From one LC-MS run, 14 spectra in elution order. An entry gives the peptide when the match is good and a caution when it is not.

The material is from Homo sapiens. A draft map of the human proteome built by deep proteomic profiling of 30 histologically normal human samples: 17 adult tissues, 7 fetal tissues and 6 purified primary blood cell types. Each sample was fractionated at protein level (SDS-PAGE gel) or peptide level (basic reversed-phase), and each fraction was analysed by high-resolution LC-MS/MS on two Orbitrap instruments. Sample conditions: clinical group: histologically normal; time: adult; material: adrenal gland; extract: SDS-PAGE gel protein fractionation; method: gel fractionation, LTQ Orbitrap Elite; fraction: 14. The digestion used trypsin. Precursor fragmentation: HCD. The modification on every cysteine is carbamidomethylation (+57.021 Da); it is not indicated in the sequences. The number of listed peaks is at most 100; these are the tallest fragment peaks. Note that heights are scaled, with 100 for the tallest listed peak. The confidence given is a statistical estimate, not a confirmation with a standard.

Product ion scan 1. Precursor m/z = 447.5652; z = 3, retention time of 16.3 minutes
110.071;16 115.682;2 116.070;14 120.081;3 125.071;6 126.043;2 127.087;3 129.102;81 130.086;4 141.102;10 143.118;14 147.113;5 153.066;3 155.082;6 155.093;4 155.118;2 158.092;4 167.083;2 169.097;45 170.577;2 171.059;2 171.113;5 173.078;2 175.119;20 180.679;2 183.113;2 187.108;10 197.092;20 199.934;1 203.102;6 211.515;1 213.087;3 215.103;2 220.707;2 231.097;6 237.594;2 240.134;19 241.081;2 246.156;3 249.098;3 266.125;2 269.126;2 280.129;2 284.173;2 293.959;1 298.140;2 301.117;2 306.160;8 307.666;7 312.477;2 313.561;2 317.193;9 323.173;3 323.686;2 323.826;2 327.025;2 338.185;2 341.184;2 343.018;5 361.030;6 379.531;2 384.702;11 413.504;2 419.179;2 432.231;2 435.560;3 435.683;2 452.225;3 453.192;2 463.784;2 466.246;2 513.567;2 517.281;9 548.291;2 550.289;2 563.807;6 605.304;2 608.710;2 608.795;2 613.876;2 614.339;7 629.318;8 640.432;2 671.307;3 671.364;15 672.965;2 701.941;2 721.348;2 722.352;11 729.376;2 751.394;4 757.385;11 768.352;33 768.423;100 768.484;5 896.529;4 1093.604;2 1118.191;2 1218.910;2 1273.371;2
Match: (+42.01)-TATEKPGPAEAAR
Probability correct: 99%
Runners-up: -
Mods: acetylation on the N-terminus; Calculated monoisotopic mass: 1339.6732 Da
Ions assigned: 175.119 y1 | 246.156 y2 | 317.193 y3 | 517.281 y5 | 307.666 y6++ | 384.702 y8++ | 215.103 b2 | 158.092 y1-NH3 | 197.092 b2-H2O | 298.140 b3-H2O | 116.070 a1 | 187.108 a2

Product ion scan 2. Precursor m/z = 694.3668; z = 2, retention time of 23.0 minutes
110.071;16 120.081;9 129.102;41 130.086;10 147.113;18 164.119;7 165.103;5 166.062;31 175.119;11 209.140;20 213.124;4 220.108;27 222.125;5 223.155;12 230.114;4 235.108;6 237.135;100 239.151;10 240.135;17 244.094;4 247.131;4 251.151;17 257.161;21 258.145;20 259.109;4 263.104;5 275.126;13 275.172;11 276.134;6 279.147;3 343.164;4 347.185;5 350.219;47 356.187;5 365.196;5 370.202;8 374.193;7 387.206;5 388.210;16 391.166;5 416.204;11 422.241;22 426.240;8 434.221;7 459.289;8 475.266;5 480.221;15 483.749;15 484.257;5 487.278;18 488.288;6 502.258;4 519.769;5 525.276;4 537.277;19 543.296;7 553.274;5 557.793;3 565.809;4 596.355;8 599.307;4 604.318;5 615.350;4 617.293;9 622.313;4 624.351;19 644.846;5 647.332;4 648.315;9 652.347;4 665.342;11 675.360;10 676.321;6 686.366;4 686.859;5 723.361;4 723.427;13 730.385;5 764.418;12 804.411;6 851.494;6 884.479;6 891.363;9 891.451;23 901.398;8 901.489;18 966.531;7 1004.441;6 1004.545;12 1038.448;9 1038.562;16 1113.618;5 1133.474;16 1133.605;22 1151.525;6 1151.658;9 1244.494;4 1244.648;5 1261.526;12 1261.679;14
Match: VHLHHVQN(+0.98)FQK
Probability correct: 95%
Runners-up: -
Mods: deamidation on N8; Calculated monoisotopic mass: 1386.7157 Da
Ions assigned: 147.113 y1 | 275.172 y2 | 422.241 y3 | 237.135 b2 | 350.219 b3 | 487.278 b4 | 426.240 b7++ | 483.749 b8++ | 129.102 y1-H2O | 130.086 y1-NH3 | 257.161 y2-H2O | 258.145 y2-NH3 | 209.140 a2 | 343.164 int VQN(+0.98) | 365.196 int HVQ | 374.193 int HHV | 388.210 int HLH | 480.221 int HVQN(+0.98) | 110.071 imm(H) | 120.081 imm(F)

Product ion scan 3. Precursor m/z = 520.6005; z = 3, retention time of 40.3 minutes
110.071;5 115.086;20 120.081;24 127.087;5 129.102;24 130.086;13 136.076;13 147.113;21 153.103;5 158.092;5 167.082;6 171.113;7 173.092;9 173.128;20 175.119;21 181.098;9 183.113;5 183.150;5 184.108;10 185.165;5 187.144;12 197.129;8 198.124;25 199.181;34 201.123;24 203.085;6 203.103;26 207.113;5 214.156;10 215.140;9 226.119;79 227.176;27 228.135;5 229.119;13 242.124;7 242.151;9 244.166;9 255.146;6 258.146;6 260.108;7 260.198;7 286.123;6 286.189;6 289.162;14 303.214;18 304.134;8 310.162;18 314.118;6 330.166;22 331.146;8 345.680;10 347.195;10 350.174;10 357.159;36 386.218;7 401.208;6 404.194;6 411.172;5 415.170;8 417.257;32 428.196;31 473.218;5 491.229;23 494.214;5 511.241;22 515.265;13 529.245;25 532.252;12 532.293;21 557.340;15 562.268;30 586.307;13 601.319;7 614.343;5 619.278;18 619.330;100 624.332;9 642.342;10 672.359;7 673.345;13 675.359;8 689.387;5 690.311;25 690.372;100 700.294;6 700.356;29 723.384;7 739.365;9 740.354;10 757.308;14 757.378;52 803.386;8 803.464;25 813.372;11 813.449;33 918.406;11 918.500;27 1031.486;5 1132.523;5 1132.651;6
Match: PQMATLDIASN(+0.98)NRK
Probability correct: 65%
Runners-up: PQMATLDIASNN(+0.98)RK (confidence 35%)
Ions assigned (top candidate): 147.113 y1 | 303.214 y2 | 417.257 y3 | 310.162 y5++ | 345.680 y6++ | 226.119 b2 | 357.159 b3 | 428.196 b4 | 529.245 b5 | 129.102 y1-H2O | 130.086 y1-NH3 | 286.189 y2-NH3 | 411.172 b4-NH3 | 198.124 a2 | 286.123 int MAT-H2O | 304.134 int MAT | 330.166 int TLD | 331.146 int QMA

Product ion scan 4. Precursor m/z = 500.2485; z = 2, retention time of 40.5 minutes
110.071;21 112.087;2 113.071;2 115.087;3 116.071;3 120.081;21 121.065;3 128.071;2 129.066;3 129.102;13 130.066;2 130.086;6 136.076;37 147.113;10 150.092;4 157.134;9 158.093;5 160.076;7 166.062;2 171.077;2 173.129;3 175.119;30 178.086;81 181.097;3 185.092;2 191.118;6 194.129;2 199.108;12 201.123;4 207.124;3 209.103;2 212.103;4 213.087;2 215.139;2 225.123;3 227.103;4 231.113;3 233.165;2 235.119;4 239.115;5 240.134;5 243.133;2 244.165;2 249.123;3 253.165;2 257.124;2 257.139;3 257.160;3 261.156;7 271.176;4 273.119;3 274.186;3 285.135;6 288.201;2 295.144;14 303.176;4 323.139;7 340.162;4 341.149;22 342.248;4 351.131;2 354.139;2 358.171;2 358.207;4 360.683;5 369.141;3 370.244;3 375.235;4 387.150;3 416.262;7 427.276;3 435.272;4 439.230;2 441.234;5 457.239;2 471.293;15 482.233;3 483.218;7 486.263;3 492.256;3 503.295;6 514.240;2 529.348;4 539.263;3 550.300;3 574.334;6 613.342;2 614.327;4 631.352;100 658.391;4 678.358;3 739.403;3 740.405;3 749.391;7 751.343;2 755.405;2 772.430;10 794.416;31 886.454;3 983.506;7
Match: (+42.01)-YYGAQTVR
Probability correct: 99%
Runners-up: -
Mods: acetylation on the N-terminus; Calculated monoisotopic mass: 998.4821 Da
Ions assigned: 175.119 y1 | 274.186 y2 | 375.235 y3 | 503.295 y4 | 574.334 y5 | 631.352 y6 | 794.416 y7 | 369.141 b2 | 158.093 y1-NH3 | 257.160 y2-NH3 | 358.207 y3-NH3 | 486.263 y4-NH3 | 613.342 y6-H2O | 614.327 y6-NH3 | 351.131 b2-H2O | 178.086 a1 | 341.149 a2 | 129.066 int GA | 173.129 int TV-CO | 201.123 int TV | 257.124 int GAQ | 358.171 int GAQT | 112.087 imm(R-NH3) | 136.076 imm(Y)

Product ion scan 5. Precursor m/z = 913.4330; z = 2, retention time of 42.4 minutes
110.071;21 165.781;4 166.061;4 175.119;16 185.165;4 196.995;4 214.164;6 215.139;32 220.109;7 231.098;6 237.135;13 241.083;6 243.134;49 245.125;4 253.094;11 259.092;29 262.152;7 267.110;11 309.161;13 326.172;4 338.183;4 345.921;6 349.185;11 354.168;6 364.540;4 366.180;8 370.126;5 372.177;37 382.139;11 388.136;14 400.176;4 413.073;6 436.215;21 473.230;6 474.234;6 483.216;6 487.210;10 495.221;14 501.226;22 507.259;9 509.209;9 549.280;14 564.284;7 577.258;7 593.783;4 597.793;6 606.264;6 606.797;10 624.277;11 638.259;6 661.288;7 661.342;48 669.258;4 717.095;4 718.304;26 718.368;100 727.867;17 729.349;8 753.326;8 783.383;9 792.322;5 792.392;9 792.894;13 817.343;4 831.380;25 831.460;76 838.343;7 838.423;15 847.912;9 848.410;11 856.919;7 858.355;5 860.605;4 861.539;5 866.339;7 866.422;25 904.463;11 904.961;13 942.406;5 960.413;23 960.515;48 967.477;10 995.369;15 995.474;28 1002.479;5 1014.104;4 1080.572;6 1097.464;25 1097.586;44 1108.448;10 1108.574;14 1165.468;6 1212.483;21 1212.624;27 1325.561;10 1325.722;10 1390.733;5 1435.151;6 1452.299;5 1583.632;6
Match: LQ(+0.98)EELDHELGPGASSSR
Probability correct: 99%
Runners-up: -
Mods: deamidation on Q2; Calculated monoisotopic mass: 1824.8490 Da
Ions assigned: 175.119 y1 | 262.152 y2 | 349.185 y3 | 436.215 y4 | 507.259 y5 | 564.284 y6 | 549.280 y11++ | 243.134 b2 | 372.177 b3 | 501.226 b4 | 245.125 y2-NH3 | 354.168 b3-H2O | 483.216 b4-H2O | 215.139 a2 | 473.230 a4 | 110.071 imm(H)

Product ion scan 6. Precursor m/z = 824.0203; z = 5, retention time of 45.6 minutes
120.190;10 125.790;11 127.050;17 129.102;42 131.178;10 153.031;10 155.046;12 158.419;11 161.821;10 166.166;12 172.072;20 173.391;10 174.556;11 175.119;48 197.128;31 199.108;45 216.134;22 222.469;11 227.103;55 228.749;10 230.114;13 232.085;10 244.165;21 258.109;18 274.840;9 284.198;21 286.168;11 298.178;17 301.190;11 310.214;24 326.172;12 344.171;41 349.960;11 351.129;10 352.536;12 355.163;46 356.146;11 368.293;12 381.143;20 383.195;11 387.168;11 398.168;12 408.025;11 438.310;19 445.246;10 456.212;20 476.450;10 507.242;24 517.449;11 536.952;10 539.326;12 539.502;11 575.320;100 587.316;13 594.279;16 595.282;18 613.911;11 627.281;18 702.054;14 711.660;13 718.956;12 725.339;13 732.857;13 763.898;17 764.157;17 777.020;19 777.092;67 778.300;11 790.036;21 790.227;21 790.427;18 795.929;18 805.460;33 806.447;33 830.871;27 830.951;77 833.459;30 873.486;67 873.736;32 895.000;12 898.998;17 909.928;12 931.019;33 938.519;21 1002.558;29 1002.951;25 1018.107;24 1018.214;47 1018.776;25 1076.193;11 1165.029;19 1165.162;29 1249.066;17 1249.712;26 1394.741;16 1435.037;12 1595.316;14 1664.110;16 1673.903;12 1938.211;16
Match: GNPEQTPVLKPEEEAPAPEVGASKPEGIDSRPETLHPGR
Probability correct: 60%
Runners-up: something else (confidence 40%)
Ions assigned: 175.119 y1 | 575.320 y10++ | 172.072 b2 | 398.168 b4 | 627.281 b6 | 155.046 b2-NH3 | 381.143 b4-NH3

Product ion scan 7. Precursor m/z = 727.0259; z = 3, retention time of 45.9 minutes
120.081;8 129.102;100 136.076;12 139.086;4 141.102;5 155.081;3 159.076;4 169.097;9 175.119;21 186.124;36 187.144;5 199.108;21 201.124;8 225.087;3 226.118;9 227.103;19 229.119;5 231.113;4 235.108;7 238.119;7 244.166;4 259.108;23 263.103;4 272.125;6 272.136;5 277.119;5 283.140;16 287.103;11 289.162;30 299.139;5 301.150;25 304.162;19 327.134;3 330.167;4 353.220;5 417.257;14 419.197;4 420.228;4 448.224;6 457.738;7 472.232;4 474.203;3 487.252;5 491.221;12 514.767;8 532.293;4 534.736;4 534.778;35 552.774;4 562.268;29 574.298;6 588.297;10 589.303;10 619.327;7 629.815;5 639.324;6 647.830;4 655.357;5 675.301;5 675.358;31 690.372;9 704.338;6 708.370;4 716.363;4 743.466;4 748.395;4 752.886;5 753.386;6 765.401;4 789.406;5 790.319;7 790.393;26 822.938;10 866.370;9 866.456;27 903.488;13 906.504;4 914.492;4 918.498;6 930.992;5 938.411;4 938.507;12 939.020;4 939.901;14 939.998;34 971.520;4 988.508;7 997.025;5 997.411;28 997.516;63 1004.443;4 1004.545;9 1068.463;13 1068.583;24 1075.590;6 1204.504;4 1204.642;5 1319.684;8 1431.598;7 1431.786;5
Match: GKDFSGRPQMATLDIASN(+0.98)NR
Probability correct: 95%
Runners-up: -
Mods: deamidation on N18; Calculated monoisotopic mass: 2178.0488 Da
Ions assigned: 175.119 y1 | 289.162 y2 | 491.221 y4 | 562.268 y5 | 675.358 y6 | 716.363 y13++ | 186.124 b2 | 301.150 b3 | 448.224 b4 | 487.252 b9++ | 552.774 b10++ | 588.297 b11++ | 272.136 y2-NH3 | 474.203 y4-NH3 | 169.097 b2-NH3 | 283.140 b3-H2O | 629.815 b12-H2O++ | 420.228 a4 | 330.167 int TLD | 120.081 imm(F)

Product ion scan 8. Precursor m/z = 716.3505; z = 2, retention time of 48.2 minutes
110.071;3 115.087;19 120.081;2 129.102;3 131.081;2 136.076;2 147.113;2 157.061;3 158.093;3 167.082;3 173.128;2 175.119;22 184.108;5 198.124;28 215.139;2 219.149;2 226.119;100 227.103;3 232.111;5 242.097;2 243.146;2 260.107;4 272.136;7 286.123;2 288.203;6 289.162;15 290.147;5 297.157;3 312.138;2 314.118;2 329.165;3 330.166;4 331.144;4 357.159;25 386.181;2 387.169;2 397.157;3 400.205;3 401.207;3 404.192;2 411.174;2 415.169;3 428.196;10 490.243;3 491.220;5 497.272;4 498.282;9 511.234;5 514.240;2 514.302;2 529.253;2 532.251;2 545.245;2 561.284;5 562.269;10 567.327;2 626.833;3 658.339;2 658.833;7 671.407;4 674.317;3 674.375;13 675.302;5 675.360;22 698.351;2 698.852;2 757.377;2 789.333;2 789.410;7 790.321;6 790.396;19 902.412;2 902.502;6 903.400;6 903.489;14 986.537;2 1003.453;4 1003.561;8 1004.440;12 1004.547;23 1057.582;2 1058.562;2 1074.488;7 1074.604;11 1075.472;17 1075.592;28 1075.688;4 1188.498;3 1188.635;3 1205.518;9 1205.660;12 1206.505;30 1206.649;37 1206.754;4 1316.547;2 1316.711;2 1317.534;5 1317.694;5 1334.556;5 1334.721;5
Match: PQMATLDIASN(+0.98)NR
Probability correct: 85%
Runners-up: PQMATLDIASNN(+0.98)R (confidence 10%)
Mods: deamidation on N11; Calculated monoisotopic mass: 1430.6824 Da
Ions assigned (top candidate): 175.119 y1 | 289.162 y2 | 404.192 y3 | 491.220 y4 | 226.119 b2 | 357.159 b3 | 428.196 b4 | 158.093 y1-NH3 | 272.136 y2-NH3 | 386.181 y3-H2O | 411.174 b4-NH3 | 511.234 b5-H2O | 198.124 a2 | 329.165 a3 | 330.166 int TLD | 331.144 int QMA

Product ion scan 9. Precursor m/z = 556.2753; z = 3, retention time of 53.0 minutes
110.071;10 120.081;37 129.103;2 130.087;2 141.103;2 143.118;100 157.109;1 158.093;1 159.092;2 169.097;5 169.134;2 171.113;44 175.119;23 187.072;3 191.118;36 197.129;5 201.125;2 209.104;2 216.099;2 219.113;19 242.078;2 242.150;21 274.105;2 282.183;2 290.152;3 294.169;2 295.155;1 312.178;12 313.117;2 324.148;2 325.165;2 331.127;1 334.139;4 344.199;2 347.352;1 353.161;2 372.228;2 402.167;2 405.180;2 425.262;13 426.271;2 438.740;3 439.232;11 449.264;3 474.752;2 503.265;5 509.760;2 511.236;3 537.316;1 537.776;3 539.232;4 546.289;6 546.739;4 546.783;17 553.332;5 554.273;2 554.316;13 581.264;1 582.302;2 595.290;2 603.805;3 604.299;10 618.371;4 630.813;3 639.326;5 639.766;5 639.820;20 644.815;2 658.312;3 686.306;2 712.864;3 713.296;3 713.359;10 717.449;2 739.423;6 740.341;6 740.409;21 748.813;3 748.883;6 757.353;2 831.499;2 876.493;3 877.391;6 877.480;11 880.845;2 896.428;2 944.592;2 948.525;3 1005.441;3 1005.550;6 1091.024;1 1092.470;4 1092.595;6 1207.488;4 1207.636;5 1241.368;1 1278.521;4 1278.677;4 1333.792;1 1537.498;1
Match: GIAFADSGAHWQ(+0.98)LHR
Probability correct: 99%
Runners-up: -
Mods: deamidation on Q12; Calculated monoisotopic mass: 1665.8012 Da
Ions assigned: 175.119 y1 | 312.178 y2 | 425.262 y3 | 171.113 b2 | 242.150 b3 | 157.109 y1-H2O | 158.093 y1-NH3 | 294.169 y2-H2O | 295.155 y2-NH3 | 740.341 y13-NH3++ | 143.118 a2 | 187.072 int AD | 191.118 int AF-CO | 209.104 int AH | 216.099 int SGA | 219.113 int AF | 274.105 int ADS | 290.152 int AFA | 324.148 int HW | 331.127 int ADSG | 334.139 int FAD | 405.180 int AFAD | 110.071 imm(H) | 120.081 imm(F) | 159.092 imm(W)

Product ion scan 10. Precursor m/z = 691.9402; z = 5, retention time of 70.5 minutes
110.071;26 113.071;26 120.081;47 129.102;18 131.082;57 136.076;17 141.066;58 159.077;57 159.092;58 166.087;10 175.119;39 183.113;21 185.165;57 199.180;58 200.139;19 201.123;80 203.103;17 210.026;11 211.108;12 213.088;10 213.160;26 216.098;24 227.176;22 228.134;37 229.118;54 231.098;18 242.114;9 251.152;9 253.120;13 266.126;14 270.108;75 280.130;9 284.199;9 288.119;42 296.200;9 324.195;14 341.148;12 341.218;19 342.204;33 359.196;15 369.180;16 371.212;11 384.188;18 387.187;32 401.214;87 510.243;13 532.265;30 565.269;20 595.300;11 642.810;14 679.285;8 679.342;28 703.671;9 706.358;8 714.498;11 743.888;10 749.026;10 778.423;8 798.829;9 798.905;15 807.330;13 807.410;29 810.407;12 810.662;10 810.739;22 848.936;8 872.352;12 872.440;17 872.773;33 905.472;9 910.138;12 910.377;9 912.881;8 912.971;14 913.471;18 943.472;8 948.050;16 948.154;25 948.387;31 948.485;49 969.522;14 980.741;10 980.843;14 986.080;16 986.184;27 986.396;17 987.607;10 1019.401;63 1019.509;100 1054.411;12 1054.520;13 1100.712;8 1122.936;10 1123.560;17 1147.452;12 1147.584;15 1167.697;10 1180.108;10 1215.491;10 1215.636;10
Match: GTEVIINLWALHHNEKEWHQPDQFMPER at M+1
Probability correct: 25%
Runners-up: GTEVIIN(+0.98)LWALHHNEKEWHQPDQFMPER (confidence 25%); GTEVIINLWALHHN(+0.98)EKEWHQPDQFMPER (confidence 20%); GTEVIINLWALHHNEKEWHQ(+0.98)PDQFMPER (confidence 10%); something else (confidence 20%)
Ions assigned (top candidate): 175.119 y1 | 401.214 y3 | 159.077 b2 | 288.119 b3 | 387.187 b4 | 384.188 y3-NH3 | 141.066 b2-H2O | 270.108 b3-H2O | 369.180 b4-H2O | 131.082 a2 | 359.196 a4 | 324.195 int EVI-H2O | 341.148 int QPD | 341.218 int IIN | 342.204 int EVI | 110.071 imm(H) | 120.081 imm(F) | 159.092 imm(W)

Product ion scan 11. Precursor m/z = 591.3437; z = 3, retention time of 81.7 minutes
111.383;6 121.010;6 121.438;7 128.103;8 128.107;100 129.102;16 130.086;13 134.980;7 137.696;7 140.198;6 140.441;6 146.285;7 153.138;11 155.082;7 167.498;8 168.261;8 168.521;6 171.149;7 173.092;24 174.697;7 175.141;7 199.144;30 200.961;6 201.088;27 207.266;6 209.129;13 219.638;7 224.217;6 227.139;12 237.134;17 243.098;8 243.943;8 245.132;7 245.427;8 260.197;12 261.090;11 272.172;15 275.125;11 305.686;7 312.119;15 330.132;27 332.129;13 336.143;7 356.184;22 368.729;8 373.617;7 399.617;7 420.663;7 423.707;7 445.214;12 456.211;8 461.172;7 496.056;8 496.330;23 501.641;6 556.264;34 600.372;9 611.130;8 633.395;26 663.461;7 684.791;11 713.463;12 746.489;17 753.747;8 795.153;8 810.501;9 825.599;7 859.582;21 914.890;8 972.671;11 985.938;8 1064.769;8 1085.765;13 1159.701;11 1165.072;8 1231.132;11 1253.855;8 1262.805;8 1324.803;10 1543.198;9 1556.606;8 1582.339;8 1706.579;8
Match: (+42.01)-LAEAEMLLLLHHVLK
Probability correct: 90%
Runners-up: -
Mods: acetylation on the N-terminus; Calculated monoisotopic mass: 1771.0066 Da
Ions assigned: 260.197 y2 | 496.330 y4 | 633.395 y5 | 227.139 b2 | 356.184 b3 | 556.264 b5 | 129.102 y1-H2O | 130.086 y1-NH3 | 600.372 y10-NH3++ | 209.129 b2-H2O | 128.107 a1 | 199.144 a2 | 312.119 int EAE-H2O | 330.132 int EAE | 332.129 int AEM | 445.214 int AEML | 461.172 int EAEM

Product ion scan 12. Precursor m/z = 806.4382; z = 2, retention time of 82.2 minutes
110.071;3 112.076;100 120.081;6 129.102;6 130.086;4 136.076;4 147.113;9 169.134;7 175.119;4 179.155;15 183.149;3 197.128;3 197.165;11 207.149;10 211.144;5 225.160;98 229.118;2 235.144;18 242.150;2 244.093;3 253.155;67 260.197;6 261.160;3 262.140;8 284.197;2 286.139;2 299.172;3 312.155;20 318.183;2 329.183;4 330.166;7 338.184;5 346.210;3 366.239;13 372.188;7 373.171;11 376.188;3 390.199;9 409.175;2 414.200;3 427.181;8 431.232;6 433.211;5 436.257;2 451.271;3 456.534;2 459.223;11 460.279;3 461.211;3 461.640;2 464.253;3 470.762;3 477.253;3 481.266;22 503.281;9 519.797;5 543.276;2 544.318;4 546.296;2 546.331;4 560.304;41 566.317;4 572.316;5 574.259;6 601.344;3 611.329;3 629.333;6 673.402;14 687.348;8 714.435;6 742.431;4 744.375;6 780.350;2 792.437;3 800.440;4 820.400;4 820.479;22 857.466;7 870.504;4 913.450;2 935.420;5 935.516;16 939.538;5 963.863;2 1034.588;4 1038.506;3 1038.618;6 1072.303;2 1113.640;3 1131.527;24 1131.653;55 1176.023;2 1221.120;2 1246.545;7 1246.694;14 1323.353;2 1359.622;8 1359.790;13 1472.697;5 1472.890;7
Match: (+42.01)-PILDPVDFLGLQDK
Probability correct: 99%
Runners-up: -
Mods: acetylation on the N-terminus; Calculated monoisotopic mass: 1610.8556 Da
Ions assigned: 147.113 y1 | 262.140 y2 | 390.199 y3 | 503.281 y4 | 560.304 y5 | 253.155 b2 | 366.239 b3 | 481.266 b4 | 129.102 y1-H2O | 130.086 y1-NH3 | 372.188 y3-H2O | 373.171 y3-NH3 | 543.276 y5-NH3 | 235.144 b2-H2O | 112.076 a1 | 225.160 a2 | 169.134 int PV-CO | 197.128 int PV | 229.118 int LD | 242.150 int LQ | 244.093 int QD | 261.160 int FL | 284.197 int LGL | 299.172 int GLQ | 312.155 int DPV | 318.183 int FLG | 376.188 int DFL | 414.200 int GLQD | 427.181 int DPVD | 433.211 int DFLG | 459.223 int PVDF | 629.333 int PVDFLG | 120.081 imm(F)

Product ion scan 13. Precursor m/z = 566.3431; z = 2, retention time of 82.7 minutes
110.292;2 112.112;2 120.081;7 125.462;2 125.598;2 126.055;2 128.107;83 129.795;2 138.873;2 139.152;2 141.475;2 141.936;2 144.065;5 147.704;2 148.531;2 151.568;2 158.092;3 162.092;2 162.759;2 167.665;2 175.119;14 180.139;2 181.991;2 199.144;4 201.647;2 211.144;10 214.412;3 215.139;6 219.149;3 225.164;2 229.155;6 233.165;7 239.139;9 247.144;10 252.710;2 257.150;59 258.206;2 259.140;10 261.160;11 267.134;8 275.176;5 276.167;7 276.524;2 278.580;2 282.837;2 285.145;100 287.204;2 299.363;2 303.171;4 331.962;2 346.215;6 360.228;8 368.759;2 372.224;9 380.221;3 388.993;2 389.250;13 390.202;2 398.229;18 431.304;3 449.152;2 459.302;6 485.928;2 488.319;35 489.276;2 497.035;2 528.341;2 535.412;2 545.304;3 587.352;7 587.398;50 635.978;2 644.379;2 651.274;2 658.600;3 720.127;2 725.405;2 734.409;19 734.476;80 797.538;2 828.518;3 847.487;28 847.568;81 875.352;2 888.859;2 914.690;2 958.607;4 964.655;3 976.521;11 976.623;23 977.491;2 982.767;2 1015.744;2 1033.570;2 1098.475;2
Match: (+42.01)-LELFVVLTR
Probability correct: 99%
Runners-up: -
Mods: acetylation on the N-terminus; Calculated monoisotopic mass: 1130.6699 Da
Ions assigned: 175.119 y1 | 276.167 y2 | 389.250 y3 | 488.319 y4 | 285.145 b2 | 398.229 b3 | 158.092 y1-NH3 | 259.140 y2-NH3 | 372.224 y3-NH3 | 267.134 b2-H2O | 380.221 b3-H2O | 128.107 a1 | 257.150 a2 | 199.144 int VV | 215.139 int LT | 219.149 int FV-CO | 233.165 int LF-CO | 247.144 int FV | 261.160 int LF | 346.215 int FVV | 360.228 int LFV | 390.202 int ELF | 120.081 imm(F)

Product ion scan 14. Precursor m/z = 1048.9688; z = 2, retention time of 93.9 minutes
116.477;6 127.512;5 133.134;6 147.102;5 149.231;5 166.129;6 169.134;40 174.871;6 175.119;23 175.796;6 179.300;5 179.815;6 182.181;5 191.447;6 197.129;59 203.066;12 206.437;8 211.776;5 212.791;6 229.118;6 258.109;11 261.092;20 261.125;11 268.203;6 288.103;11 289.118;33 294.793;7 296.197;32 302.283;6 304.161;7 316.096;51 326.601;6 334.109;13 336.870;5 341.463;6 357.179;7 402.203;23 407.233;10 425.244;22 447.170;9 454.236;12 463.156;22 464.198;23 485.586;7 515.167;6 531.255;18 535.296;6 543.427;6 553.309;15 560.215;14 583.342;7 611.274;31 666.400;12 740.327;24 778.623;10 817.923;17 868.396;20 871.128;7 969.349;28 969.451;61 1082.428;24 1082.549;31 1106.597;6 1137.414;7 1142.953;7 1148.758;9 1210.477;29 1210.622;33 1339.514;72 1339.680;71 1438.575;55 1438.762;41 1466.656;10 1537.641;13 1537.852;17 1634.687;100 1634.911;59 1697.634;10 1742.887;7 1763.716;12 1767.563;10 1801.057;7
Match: DSMEPVVEQLTQEFCER
Probability correct: 90%
Runners-up: -
Mods: only the fixed ones; Calculated monoisotopic mass: 2095.9191 Da
Ions assigned: 175.119 y1 | 304.161 y2 | 464.198 y3 | 203.066 b2 | 334.109 b3 | 463.156 b4 | 447.170 y3-NH3 | 316.096 b3-H2O | 740.327 b7-H2O